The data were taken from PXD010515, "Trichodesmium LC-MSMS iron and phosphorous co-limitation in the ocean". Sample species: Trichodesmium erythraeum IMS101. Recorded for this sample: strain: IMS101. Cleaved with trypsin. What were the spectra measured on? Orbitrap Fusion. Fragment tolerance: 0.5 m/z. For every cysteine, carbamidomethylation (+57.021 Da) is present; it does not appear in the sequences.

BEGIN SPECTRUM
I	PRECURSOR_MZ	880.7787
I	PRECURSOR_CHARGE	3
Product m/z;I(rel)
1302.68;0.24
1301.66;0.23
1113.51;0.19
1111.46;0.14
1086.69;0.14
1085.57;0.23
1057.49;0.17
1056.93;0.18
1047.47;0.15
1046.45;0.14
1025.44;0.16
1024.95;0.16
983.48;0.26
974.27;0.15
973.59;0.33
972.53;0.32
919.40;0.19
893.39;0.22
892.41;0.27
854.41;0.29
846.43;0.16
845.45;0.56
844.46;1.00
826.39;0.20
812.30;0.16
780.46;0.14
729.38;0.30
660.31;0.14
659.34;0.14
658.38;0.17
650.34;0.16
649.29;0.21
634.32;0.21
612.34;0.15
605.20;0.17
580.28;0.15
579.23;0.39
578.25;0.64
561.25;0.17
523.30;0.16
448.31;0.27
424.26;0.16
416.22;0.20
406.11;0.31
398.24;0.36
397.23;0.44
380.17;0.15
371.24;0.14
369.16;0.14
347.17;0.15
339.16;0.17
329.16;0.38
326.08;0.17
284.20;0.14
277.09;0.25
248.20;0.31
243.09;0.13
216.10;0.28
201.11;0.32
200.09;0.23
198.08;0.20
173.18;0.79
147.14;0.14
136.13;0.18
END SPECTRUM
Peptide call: SLNTLM(ox)EEYNQSEIKPLWTVTK (99%)
Mods: oxidation on M6 | Formula: C117H186N28O39S | Monoisotopic mass: 2639.3153 Da | Precursor mass error: -0.4 ppm | Intensity explained: 41% | Cleavages seen: 14 of 21 | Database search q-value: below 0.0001 | Source protein: 60 kDa inner membrane insertion protein (Tery_4710, Q10VQ1) | Position in protein: 189-210 | Organism: Trichodesmium erythraeum
What each peak is:
y1	147.14
y2	248.20
y3	347.17
y4	448.31
y5	634.32
y7	844.46
y8	972.53
y9	1085.57
y11	1301.66
y14²⁺	854.41
y16²⁺	983.48
y17²⁺	1056.93
y18²⁺	1113.51
b2	201.11
b4	416.22
b6-H2O	658.38
a2	173.18
immonium Y	136.13
y7 13C	845.45
y9 13C	1086.69
y11 13C	1302.68